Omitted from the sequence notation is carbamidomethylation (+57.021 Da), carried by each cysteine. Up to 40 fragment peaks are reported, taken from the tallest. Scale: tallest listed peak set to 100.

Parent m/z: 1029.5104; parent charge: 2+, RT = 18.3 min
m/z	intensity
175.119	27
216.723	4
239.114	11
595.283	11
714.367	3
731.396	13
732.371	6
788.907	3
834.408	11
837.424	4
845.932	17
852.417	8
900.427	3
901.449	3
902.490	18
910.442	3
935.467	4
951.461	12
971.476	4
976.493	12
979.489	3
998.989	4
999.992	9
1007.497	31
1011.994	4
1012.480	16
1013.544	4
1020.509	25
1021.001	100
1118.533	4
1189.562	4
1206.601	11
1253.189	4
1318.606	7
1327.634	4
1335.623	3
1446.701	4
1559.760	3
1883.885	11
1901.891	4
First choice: THENLKEAFAGESQANRR
Chance of being right: 90%
Could also be: none found
Mods: none
Precursor error: +1.2 ppm
Intensity explained: 69%
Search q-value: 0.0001
Precursor neutral mass: 2057.006 Da
Stretches of unproven order: T1-H2, A8-E12, S13-R17
What each peak is:
y1	175.119
y6	731.396
y11	1206.601
y12	1335.623
y13 2+	732.371
y14 2+	788.907
y15 2+	845.932
y16 2+	910.442
b2	239.114
b5	595.283
b7	852.417
b12	1327.634
b17	1883.885
y6-NH3	714.367
y8-NH3	900.427
y9-NH3	971.476
y10-NH3	1118.533
y11-NH3	1189.562
y12-NH3	1318.606
y13-NH3	1446.701
y15-NH3 2+	837.424
y16-H2O 2+	901.449
b7-H2O	834.408
precursor-H2O 2+	1020.509
precursor-NH3 2+	1021.001

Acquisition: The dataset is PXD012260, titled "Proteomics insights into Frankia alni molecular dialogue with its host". The sample was taken from Frankia alni ACN14a. Experimental condition: strain: ACN14a. The enzyme used for digestion was trypsin. Spectra from Q Exactive.